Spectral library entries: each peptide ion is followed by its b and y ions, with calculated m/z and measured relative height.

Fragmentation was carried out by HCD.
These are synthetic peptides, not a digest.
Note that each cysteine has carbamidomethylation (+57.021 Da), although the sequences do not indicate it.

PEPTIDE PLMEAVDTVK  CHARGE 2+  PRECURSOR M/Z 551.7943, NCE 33
* 147.113 = 19% "y1"
* 211.144 = 76% "b2"
* 246.181 = 6% "y2"
* 342.185 = 9% "b3"
* 347.229 = 19% "y3"
* 446.726 = 1% "y8(2+)"
* 462.256 = 17% "y4"
* 471.227 = 8% "b4"
* 542.264 = 7% "b5"
* 561.324 = 10% "y5"
* 632.361 = 27% "y6"
* 641.333 = 3% "b6"
* 756.360 = 5% "b7"
* 761.404 = 35% "y7"
* 857.407 = 2% "b8"
* 892.444 = 100% "y8"
* 1005.529 = 35% "y9"

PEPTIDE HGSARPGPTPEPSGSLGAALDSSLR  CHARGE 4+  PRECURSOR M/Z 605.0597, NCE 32
* 175.119 = 10% "y1"
* 195.088 = 6% "b2"
* 288.203 = 3% "y2"
* 345.693 = 3% "y6(2+)"
* 363.181 = 2% "b11(3+)"
* 375.235 = 6% "y3"
* 381.211 = 2% "y7(2+)"
* 424.542 = 2% "b13(3+)"
* 431.220 = 9% "b9(2+)"
* 443.550 = 3% "b14(3+)"
* 445.241 = 2% "y9(2+)"
* 462.267 = 45% "y4"
* 472.560 = 9% "b15(3+)"
* 509.258 = 6% "b5"
* 510.255 = 4% "b16(3+)"
* 529.262 = 17% "b17(3+)"
* 544.268 = 80% "b11(2+)"
* 552.941 = 5% "b18(3+)"
* 577.294 = 88% "y5"
* 592.794 = 6% "b12(2+)"
* 606.311 = 6% "b6"
* 636.310 = 12% "b13(2+)"
* 664.821 = 35% "b14(2+)"
* 690.378 = 70% "y6"
* 708.337 = 100% "b15(2+)"
* 748.373 = 2% "b24(3+)"
* 761.415 = 54% "y7"
* 764.879 = 11% "b16(2+)"
* 793.390 = 48% "b17(2+)"
* 828.908 = 23% "b18(2+)"
* 829.423 = 20% "y17(2+)"
* 832.452 = 20% "y8"
* 861.433 = 6% "b9"
* 864.427 = 22% "b19(2+)"
* 889.474 = 71% "y9"
* 978.482 = 50% "b21(2+)"
* 1002.558 = 3% "y10"
* 1087.528 = 8% "b11"

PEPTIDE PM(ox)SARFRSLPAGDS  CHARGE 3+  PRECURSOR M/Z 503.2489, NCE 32
* 106.050 = 73% "y1"
* 221.077 = 30% "y2"
* 245.095 = 7% "b2"
* 278.098 = 3% "y3"
* 431.721 = 3% "b7(2+)"
* 446.188 = 5% "y5"
* 475.241 = 7% "y9(2+)"
* 531.779 = 32% "b9(2+)"
* 559.272 = 3% "y6"
* 580.306 = 14% "b10(2+)"
* 588.810 = 4% "y11(2+)"
* 615.824 = 41% "b11(2+)"
* 632.326 = 30% "y12(2+)"
* 644.335 = 90% "b12(2+)"
* 701.848 = 100% "b13(2+)"
* 705.843 = 25% "y13(2+)"
* 706.334 = 15% "b6"

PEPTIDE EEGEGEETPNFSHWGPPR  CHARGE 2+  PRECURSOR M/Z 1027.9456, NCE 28
* 175.119 = 5% "y1"
* 259.092 = 6% "b2"
* 316.114 = 8% "b3"
* 369.224 = 20% "y3"
* 426.246 = 39% "y4"
* 445.157 = 5% "b4"
* 502.178 = 5% "b5"
* 597.794 = 16% "y10(2+)"
* 612.325 = 24% "y5"
* 631.221 = 5% "b6"
* 648.318 = 9% "y11(2+)"
* 712.839 = 5% "y12(2+)"
* 749.384 = 12% "y6"
* 760.263 = 6% "b7"
* 777.360 = 5% "y13(2+)"
* 805.871 = 14% "y14(2+)"
* 836.416 = 18% "y7"
* 861.311 = 8% "b8"
* 898.903 = 16% "y16(2+)"
* 983.485 = 6% "y8"
* 1194.580 = 100% "y10"
* 1219.475 = 4% "b11"
* 1295.628 = 25% "y11"
* 1424.671 = 12% "y12"
* 1443.566 = 5% "b13"
* 1553.713 = 4% "y13"
* 1629.645 = 5% "b14"
* 1686.667 = 4% "b15"

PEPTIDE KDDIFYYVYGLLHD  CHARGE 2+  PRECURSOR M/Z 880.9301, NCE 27
* 244.129 = 23% "b2"
* 271.104 = 100% "y2"
* 359.156 = 23% "b3"
* 384.188 = 25% "y3"
* 472.240 = 26% "b4"
* 497.272 = 7% "y4"
* 554.293 = 28% "y5"
* 604.287 = 3% "b9(2+)"
* 619.309 = 24% "b5"
* 717.357 = 41% "y6"
* 782.372 = 25% "b6"
* 814.411 = 31% "b13(2+)"
* 816.425 = 23% "y7"
* 945.435 = 18% "b7"
* 979.488 = 38% "y8"
* 1044.504 = 25% "b8"
* 1142.552 = 37% "y9"
* 1207.567 = 10% "b9"
* 1264.589 = 9% "b10"
* 1289.620 = 42% "y10"
* 1377.672 = 23% "b11"
* 1402.704 = 10% "y11"
* 1490.757 = 29% "b12"
* 1517.731 = 9% "y12"
* 1632.758 = 9% "y13"

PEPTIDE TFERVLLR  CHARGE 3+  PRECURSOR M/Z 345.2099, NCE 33
* 175.119 = 100% "y1"
* 249.123 = 11% "b2"
* 288.203 = 29% "y2"
* 328.732 = 20% "y5(2+)"
* 393.253 = 48% "y6(2+)"
* 401.287 = 38% "y3"
* 466.787 = 63% "y7(2+)"
* 500.355 = 20% "y4"

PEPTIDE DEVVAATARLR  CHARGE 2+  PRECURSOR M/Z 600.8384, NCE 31
* 175.119 = 28% "y1"
* 245.077 = 59% "b2"
* 288.203 = 15% "y2"
* 308.698 = 2% "y5(2+)"
* 344.145 = 54% "b3"
* 344.217 = 4% "y6(2+)"
* 379.735 = 7% "y7(2+)"
* 429.269 = 18% "y8(2+)"
* 443.214 = 14% "b4"
* 444.304 = 2% "y3"
* 478.804 = 49% "y9(2+)"
* 514.251 = 6% "b5"
* 515.341 = 4% "y4"
* 543.325 = 100% "y10(2+)"
* 585.288 = 2% "b6"
* 616.389 = 10% "y5"
* 687.426 = 14% "y6"
* 758.463 = 27% "y7"
* 857.532 = 14% "y8"
* 913.474 = 5% "b9"
* 956.600 = 2% "y9"
* 1026.558 = 7% "b10"

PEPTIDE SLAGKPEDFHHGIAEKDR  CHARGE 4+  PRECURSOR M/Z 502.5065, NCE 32
* 175.119 = 16% "y1"
* 201.123 = 20% "b2"
* 290.146 = 2% "y2"
* 309.664 = 2% "y5(2+)"
* 354.853 = 3% "y9(3+)"
* 394.717 = 3% "y7(2+)"
* 403.876 = 6% "y10(3+)"
* 418.241 = 6% "y3"
* 442.218 = 1% "y11(3+)"
* 463.246 = 19% "y8(2+)"
* 517.583 = 17% "y13(3+)"
* 531.776 = 5% "y9(2+)"
* 547.283 = 5% "y4"
* 560.281 = 9% "y14(3+)"
* 579.289 = 8% "y15(3+)"
* 602.968 = 71% "y16(3+)"
* 605.310 = 11% "y10(2+)"
* 610.296 = 1% "b11(2+)"
* 618.321 = 13% "y5"
* 638.807 = 1% "b12(2+)"
* 640.662 = 3% "y17(3+)"
* 662.823 = 7% "y11(2+)"
* 727.345 = 6% "y12(2+)"
* 731.405 = 4% "y6"
* 775.871 = 100% "y13(2+)"
* 788.426 = 20% "y7"
* 798.399 = 2% "b8"
* 839.918 = 1% "y14(2+)"
* 868.429 = 2% "y15(2+)"
* 925.485 = 9% "y8"

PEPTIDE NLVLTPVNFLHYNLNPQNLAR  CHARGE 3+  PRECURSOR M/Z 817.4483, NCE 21
* 228.134 = 51% "b2"
* 327.203 = 75% "b3"
* 440.287 = 17% "b4"
* 541.334 = 15% "b5"
* 698.394 = 5% "y6"
* 800.423 = 1% "y13(2+)"
* 812.437 = 9% "y7"
* 857.445 = 2% "y14(2+)"
* 955.505 = 72% "y16(2+)"
* 1006.029 = 57% "y17(2+)"
* 1062.571 = 100% "y18(2+)"
* 1112.105 = 49% "y19(2+)"
* 1339.687 = 1% "y11"

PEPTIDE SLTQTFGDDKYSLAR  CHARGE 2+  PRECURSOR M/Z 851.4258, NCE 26
* 175.119 = 11% "y1"
* 201.123 = 19% "b2"
* 246.156 = 6% "y2"
* 302.171 = 10% "b3"
* 359.240 = 4% "y3"
* 430.230 = 5% "b4"
* 446.272 = 11% "y4"
* 531.277 = 14% "b5"
* 586.291 = 5% "y10(2+)"
* 609.336 = 11% "y5"
* 636.815 = 17% "y11(2+)"
* 678.346 = 4% "b6"
* 700.844 = 25% "y12(2+)"
* 735.367 = 2% "b7"
* 737.430 = 16% "y6"
* 751.368 = 100% "y13(2+)"
* 807.910 = 7% "y14(2+)"
* 965.421 = 3% "b9"
* 967.484 = 10% "y8"
* 1024.506 = 55% "y9"
* 1093.516 = 2% "b10"
* 1171.574 = 46% "y10"
* 1256.579 = 4% "b11"
* 1272.622 = 34% "y11"
* 1400.680 = 7% "y12"
* 1501.728 = 4% "y13"
* 1527.733 = 2% "b14"

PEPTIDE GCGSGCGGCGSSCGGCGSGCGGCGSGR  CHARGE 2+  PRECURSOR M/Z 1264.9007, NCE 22
* 232.140 = 17% "y2"
* 376.194 = 15% "y4"
* 650.267 = 22% "y7"
* 810.298 = 11% "y8"
* 853.239 = 16% "b9"
* 867.320 = 40% "y9"
* 1011.373 = 34% "y11"
* 1055.837 = 12% "y22(2+)"
* 1084.324 = 75% "b12"
* 1127.864 = 20% "y24(2+)"
* 1156.375 = 100% "y25(2+)"
* 1171.404 = 18% "y12"
* 1236.390 = 17% "y26(2+)"
* 1244.355 = 16% "b13"
* 1285.447 = 33% "y14"
* 1358.398 = 10% "b15"
* 1445.477 = 11% "y15"
* 1518.428 = 12% "b16"
* 1532.509 = 29% "y16"
* 1619.541 = 17% "y17"
* 1662.482 = 19% "b18"
* 1676.563 = 21% "y18"
* 1836.594 = 10% "y19"
* 1879.534 = 12% "b20"
* 1950.636 = 12% "y21"

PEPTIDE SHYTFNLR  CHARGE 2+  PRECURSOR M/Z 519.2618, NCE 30
* 175.119 = 7% "y1"
* 225.098 = 80% "b2"
* 388.162 = 17% "b3"
* 402.246 = 2% "y3"
* 475.746 = 17% "y7(2+)"
* 549.314 = 7% "y4"
* 650.362 = 36% "y5"
* 813.425 = 100% "y6"

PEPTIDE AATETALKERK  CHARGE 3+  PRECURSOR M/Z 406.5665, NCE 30
* 143.081 = 24% "b2"
* 244.129 = 2% "b3"
* 303.214 = 7% "y2"
* 337.221 = 4% "y5(2+)"
* 372.740 = 7% "y6(2+)"
* 423.264 = 42% "y7(2+)"
* 432.257 = 14% "y3"
* 487.785 = 20% "y8(2+)"
* 538.309 = 100% "y9(2+)"
* 560.352 = 22% "y4"
* 573.828 = 46% "y10(2+)"
* 673.436 = 17% "y5"
* 744.473 = 13% "y6"
* 845.520 = 25% "y7"
* 974.563 = 5% "y8"